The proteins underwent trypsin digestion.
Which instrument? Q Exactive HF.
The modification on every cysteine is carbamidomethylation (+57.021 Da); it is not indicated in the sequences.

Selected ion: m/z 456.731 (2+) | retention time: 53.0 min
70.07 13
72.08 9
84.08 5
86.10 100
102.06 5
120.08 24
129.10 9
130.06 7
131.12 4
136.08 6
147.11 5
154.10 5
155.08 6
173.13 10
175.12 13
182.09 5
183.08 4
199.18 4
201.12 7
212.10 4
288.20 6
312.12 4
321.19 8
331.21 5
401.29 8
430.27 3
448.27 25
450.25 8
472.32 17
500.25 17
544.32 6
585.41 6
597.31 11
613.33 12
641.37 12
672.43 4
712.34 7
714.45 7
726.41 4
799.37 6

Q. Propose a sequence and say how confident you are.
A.
1. LSDFGFAR: 99%

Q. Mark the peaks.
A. 86.10 -> L/I immonium, 120.08 -> F immonium, 173.13 -> a_2, 175.12 -> y_1, 201.12 -> b_2, 450.25 -> y_4, 597.31 -> y_5, 712.34 -> y_6, 799.37 -> y_7
Further peaks fit a co-eluting peptide: QAELALLR (2+), giving 288.20 -> y_2, 401.29 -> y_3, 472.32 -> y_4, 585.41 -> y_5, 714.45 -> y_6